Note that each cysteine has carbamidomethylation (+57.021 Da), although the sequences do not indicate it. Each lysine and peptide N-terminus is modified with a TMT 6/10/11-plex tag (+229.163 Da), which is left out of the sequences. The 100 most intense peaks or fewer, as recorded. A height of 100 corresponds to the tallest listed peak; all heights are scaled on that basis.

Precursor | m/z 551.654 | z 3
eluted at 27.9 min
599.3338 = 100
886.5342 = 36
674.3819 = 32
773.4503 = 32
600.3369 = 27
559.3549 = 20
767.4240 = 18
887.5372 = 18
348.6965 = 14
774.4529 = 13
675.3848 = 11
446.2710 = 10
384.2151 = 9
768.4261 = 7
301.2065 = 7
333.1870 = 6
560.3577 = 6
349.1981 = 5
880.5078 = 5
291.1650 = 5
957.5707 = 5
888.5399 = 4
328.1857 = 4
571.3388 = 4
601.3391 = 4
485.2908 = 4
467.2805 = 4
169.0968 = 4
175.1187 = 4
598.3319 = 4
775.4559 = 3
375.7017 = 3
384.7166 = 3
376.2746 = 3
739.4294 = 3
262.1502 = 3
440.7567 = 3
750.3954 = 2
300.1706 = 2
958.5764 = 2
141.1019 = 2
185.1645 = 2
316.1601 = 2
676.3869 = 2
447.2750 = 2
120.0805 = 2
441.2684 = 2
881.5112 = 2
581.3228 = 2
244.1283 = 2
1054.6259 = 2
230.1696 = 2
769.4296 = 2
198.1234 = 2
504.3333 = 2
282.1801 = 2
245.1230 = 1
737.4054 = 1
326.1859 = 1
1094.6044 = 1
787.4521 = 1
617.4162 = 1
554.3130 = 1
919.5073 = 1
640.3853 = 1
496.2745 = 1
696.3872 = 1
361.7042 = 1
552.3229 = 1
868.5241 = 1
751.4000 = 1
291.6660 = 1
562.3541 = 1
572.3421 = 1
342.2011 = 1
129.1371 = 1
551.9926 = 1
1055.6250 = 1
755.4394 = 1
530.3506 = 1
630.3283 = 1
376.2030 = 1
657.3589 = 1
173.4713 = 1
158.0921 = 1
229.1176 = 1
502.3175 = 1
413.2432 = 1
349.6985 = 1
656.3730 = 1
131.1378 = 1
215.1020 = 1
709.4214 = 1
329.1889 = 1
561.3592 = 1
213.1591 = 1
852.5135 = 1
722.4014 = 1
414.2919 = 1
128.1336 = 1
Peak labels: 175.1187 y1; 262.1502 y2; 333.1870 y3; 446.2710 y4; 559.3549 y5; 674.3819 y6; 773.4503 y7; 886.5342 y8; 957.5707 y9; 1054.6259 y10; 301.2065 b1; 485.2908 b3; 599.3338 b4; 696.3872 b5; 767.4240 b6; 880.5078 b7; 1094.6044 b9; 158.0921 y1-17; 245.1230 y2-17; 316.1601 y3-17; 656.3730 y6-18; 657.3589 y6-17; 755.4394 y7-18; 868.5241 y8-18; 467.2805 b3-18; 581.3228 b4-18; 750.3954 b6-17; 571.3388 a4; 739.4294 a6; 852.5135 a7; 141.1019 int. PA-28; 169.0968 int. PA; 185.1645 int. LV-28; 213.1591 int. LV; 215.1020 int. VD; 229.1176 int. DL; 282.1801 int. PAL; 328.1857 int. LVD; 342.2011 int. DLI; 441.2684 int. LVDL; 496.2745 int. PALVD; 230.1696 whole tag; 128.1336 reporter ion; 129.1371 reporter ion; 131.1378 reporter ion; 329.1889 int. LVD isotope; 447.2750 y4 isotope; 560.3577 y5 isotope; 561.3592 y5 2nd isotope; 572.3421 a4 isotope; 600.3369 b4 isotope; 601.3391 b4 2nd isotope; 675.3848 y6 isotope; 676.3869 y6 2nd isotope; 751.4000 b6-17 isotope; 768.4261 b6 isotope; 769.4296 b6 2nd isotope; 774.4529 y7 isotope; 775.4559 y7 2nd isotope; 881.5112 b7 isotope; 887.5372 y8 isotope; 888.5399 y8 2nd isotope; 958.5764 y9 isotope; 1055.6250 y10 isotope
Proposed sequence: APSNPALVDLIASR
Confidence: very strong
Monoisotopic mass: 1651.9460 Da
Matched intensity: 84%
Bond coverage: 12 of 13
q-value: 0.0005
Organism: Chaetomium thermophilum
Neutral mass: 1651.940 Da
Order not shown by the fragments: P2-S3

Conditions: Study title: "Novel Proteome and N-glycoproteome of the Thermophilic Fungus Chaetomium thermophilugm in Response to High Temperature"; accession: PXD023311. Species of origin: Thermochaetoides thermophila. The sample: strain: CGMCC 3.17990; material: mycelium; medium: CCM medium; time: 3 days growth; temperature: 30, 50 and 55 °C mixed in one TMT set; fraction: 16. Protein digestion was performed with trypsin. Data were collected with HCD fragmentation on Q Exactive Plus.